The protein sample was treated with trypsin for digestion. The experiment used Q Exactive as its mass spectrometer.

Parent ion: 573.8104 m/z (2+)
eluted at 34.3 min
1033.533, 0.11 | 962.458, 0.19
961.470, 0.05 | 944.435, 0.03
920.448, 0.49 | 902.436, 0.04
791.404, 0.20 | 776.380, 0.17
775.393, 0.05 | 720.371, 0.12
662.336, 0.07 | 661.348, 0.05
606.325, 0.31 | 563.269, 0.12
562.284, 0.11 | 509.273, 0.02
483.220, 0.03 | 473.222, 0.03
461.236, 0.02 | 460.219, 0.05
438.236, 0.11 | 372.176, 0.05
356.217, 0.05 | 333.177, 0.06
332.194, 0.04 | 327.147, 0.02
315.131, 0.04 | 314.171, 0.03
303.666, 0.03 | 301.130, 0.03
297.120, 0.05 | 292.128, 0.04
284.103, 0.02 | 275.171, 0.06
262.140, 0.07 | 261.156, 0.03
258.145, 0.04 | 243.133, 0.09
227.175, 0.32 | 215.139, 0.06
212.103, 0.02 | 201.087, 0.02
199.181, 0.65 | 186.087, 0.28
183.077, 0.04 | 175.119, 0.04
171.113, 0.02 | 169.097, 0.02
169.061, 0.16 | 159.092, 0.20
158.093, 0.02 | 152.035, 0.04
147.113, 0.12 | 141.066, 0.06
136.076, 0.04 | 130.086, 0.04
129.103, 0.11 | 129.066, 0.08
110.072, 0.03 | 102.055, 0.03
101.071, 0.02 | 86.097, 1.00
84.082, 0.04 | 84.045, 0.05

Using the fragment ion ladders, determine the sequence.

Neutral precursor mass: 1145.606 Da, from m/z 573.8104 at charge 2+.

y series read C-terminus first; origin at water plus a proton (19.018):
y1 147.113: +128.095 = K
y2 275.171: +128.058 = Q
y3 438.236: +163.065 = Y
y4 509.273: +71.037 = A
y5 606.325: +97.052 = P
y6 720.371: +114.046 = N
y7 791.404: +71.033 = A
y8 920.448: +129.044 = E
y9 1033.533: +113.085 = L/I
From the last y ion to the intact peptide (MH+): 113.08 = L/I

b series, read from the N-terminus, beginning at a proton (1.007):
b2 227.175: +226.168 = perhaps L/I + L/I
b3 356.217: +129.042 = E

Answer: the peptide is ILEANPAYQK, with calculated mass 1145.608 Da. The ladders do not distinguish L from I.

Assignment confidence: 99%
Ion assignments: [(84.045, "imm. E-H2O"), (84.082, "imm. K-NH3"), (86.097, "imm. L/I"), (101.071, "imm. Q"), (102.055, "imm. E"), (129.103, "y1-H2O"), (130.086, "y1-NH3"), (136.076, "imm. Y"), (147.113, "y1"), (158.093, "internal-AN-CO"), (169.097, "internal-PA"), (183.077, "internal-EA-H2O"), (186.087, "internal-AN"), (199.181, "a2"), (201.087, "internal-EA"), (212.103, "internal-NP"), (215.139, "internal-LE-CO"), (227.175, "b2"), (243.133, "internal-LE"), (258.145, "y2-NH3"), (275.171, "y2"), (292.128, "internal-YQ"), (297.120, "internal-EAN-H2O"), (303.666, "y5++"), (314.171, "internal-LEA"), (315.131, "internal-EAN"), (356.217, "b3"), (438.236, "y3"), (460.219, "internal-PAYQ"), (509.273, "y4"), (606.325, "y5"), (720.371, "y6"), (791.404, "y7"), (902.436, "y8-H2O"), (920.448, "y8"), (1033.533, "y9")]